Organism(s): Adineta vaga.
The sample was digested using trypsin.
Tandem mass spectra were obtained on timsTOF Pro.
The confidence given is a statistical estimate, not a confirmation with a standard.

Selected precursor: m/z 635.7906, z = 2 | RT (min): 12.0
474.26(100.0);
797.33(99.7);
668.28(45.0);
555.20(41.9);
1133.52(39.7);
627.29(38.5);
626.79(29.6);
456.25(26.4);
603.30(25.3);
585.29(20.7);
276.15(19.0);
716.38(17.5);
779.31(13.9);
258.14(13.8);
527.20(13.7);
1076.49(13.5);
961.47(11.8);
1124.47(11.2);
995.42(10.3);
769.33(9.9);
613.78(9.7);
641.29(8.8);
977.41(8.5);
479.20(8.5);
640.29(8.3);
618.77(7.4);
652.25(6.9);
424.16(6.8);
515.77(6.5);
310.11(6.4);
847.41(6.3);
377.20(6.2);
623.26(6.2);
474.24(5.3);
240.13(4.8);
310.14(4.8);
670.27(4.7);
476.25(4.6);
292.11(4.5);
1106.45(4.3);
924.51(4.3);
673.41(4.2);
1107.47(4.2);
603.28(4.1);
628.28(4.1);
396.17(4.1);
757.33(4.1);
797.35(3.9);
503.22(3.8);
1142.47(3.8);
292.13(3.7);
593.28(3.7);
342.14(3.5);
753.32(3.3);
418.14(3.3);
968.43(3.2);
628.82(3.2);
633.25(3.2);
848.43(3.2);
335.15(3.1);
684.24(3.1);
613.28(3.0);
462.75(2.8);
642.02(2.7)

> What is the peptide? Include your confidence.
HGDNMIEPTEK
Est. probability: 0.99

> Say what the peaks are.
m/z 474.26: y4
m/z 797.33: b7
m/z 668.28: b6
m/z 555.20: b5
m/z 1133.52: y10
m/z 627.29: precursor-H2O(2+) M+1
m/z 626.79: precursor-H2O(2+)
m/z 456.25: y4-H2O
m/z 603.30: y5
m/z 585.29: y5-H2O
m/z 276.15: y2
m/z 716.38: y6
m/z 258.14: y2-H2O
m/z 527.20: a5
m/z 1076.49: y9
m/z 961.47: y8
m/z 1124.47: b10
m/z 995.42: b9
m/z 769.33: a7
m/z 977.41: b9-H2O
m/z 640.29: a6
m/z 424.16: b4
m/z 310.11: b3
m/z 377.20: y3
m/z 292.11: b3-H2O
m/z 396.17: a4
m/z 418.14: int GDNM

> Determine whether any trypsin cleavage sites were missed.
None.

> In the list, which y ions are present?
y2, y3, y4, y5, y6, y8, y9 and y10.

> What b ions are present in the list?
b3, b4, b5, b6, b7, b9 and b10.

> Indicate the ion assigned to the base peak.
That peak, m/z 474.26, is y4: the last 4 residues (PTEK), charge 1+.